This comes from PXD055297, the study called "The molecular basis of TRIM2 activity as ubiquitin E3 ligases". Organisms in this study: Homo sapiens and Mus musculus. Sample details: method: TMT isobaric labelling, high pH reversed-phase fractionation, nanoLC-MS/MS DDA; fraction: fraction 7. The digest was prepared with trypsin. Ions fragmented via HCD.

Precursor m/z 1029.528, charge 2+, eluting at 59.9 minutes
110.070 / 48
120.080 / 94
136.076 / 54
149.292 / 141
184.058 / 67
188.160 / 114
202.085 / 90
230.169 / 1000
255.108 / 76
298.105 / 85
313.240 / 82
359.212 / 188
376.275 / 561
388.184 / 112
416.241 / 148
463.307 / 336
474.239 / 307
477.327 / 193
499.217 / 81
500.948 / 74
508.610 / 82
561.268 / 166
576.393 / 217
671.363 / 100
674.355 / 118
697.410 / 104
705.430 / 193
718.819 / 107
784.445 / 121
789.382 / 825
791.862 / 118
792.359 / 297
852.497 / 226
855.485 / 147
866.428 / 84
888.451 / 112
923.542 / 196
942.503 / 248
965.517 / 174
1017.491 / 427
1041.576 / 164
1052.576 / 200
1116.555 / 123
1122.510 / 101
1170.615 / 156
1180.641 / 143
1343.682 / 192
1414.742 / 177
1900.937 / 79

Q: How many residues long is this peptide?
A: 15 amino acid residues.

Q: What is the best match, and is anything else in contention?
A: {"[TMT6plex]-EDSLDVEVSASGYTK[TMT6plex]": "90%"}

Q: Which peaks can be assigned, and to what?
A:
mz,ion
136.076,immonium Y
230.169,intact tag
359.212,b1
376.275,y1
474.239,b2
477.327,y2
561.268,b3
674.355,b4
697.410,y4
784.445,y5
789.382,b5
855.485,y6
888.451,b6
942.503,y7
1017.491,b7
1041.576,y8
1116.555,b8
1170.615,y9